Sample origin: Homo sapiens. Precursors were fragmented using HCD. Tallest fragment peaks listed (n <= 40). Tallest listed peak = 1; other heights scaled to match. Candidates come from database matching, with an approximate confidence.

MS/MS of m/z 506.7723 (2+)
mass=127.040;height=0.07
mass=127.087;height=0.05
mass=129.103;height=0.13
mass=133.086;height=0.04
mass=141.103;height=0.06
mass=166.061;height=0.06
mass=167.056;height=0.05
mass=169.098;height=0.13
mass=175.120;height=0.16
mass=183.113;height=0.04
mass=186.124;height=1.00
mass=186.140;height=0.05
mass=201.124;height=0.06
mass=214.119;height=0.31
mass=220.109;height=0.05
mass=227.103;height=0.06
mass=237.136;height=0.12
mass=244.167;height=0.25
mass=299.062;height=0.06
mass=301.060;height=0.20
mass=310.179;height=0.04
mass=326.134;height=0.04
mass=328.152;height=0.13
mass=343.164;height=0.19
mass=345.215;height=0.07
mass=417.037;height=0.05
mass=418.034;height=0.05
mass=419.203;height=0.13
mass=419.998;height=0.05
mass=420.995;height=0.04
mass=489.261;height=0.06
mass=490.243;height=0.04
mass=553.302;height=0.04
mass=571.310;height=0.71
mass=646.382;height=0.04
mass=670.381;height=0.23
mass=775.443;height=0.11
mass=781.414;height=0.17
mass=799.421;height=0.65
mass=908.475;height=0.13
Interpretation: NVEVPETPK [secure]
Molecular formula: C44H73N11O16 | Calculated mass: 1011.5237 Da | Share of listed intensity explained: 67% | Organism: Homo sapiens | Neutral mass: 1011.530 Da
Annotated peaks: 129.103 (y1-H2O), 186.124 (a2), 214.119 (b2), 227.103 (int PE), 244.167 (y2), 326.134 (b3-NH3), 328.152 (int PET), 343.164 (b3), 345.215 (y3), 553.302 (y5-H2O), 571.310 (y5), 670.381 (y6), 781.414 (y7-H2O), 799.421 (y7)